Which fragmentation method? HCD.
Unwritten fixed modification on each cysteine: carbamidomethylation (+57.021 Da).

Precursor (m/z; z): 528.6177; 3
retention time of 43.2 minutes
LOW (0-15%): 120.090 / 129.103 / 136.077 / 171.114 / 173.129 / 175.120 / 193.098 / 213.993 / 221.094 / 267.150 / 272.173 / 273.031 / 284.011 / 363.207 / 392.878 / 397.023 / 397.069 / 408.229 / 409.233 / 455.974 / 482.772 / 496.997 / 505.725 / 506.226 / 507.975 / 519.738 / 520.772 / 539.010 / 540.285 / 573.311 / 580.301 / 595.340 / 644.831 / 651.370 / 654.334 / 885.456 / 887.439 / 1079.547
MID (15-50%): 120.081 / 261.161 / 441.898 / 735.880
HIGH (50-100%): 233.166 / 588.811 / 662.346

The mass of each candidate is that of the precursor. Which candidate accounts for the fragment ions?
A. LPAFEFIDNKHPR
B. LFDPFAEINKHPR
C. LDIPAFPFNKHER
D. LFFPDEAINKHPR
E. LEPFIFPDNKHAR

Result: D, LFFPDEAINKHPR. Matching b and y ions: 5 for A, 8 for B, 2 for C, 11 for D and 2 for E.

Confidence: confident, 99%
Annotation: 120.081 -> imm F, 175.120 -> y1, 233.166 -> a2, 261.161 -> b2, 272.173 -> y2, 392.878 -> y10^3, 408.229 -> b3, 409.233 -> y3, 441.898 -> y11^3, 482.772 -> y8^2, 540.285 -> y9^2, 580.301 -> y10-17^2, 588.811 -> y10^2, 651.370 -> y5, 662.346 -> y11^2, 735.880 -> y12^2